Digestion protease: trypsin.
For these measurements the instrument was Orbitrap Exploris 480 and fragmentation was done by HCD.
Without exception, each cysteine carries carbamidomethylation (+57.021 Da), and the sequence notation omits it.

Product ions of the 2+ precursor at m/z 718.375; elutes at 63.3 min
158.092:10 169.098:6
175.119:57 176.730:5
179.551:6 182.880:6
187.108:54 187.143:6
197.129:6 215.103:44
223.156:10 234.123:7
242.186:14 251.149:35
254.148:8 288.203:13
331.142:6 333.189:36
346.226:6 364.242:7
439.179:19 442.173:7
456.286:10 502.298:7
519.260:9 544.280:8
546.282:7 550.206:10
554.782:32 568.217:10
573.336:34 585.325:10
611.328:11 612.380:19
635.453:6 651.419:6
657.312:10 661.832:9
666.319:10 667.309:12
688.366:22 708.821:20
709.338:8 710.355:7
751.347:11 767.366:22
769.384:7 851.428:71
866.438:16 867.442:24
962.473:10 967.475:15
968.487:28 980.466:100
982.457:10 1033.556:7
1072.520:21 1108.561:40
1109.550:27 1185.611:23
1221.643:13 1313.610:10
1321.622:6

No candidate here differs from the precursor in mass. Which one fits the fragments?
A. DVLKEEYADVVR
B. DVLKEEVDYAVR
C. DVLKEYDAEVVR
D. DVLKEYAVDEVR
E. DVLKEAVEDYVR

The answer is C, DVLKEYDAEVVR.

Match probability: 0.99
Ion assignments:
* 158.092 = y1-NH3
* 175.119 = y1
* 187.108 = a2
* 215.103 = b2
* 242.186 = LK internal
* 456.286 = b4
* 502.298 = y4
* 554.782 = y9^2+
* 573.336 = y5
* 585.325 = b5
* 611.328 = y10^2+
* 688.366 = y6
* 851.428 = y7
* 980.466 = y8
* 1108.561 = y9
* 1221.643 = y10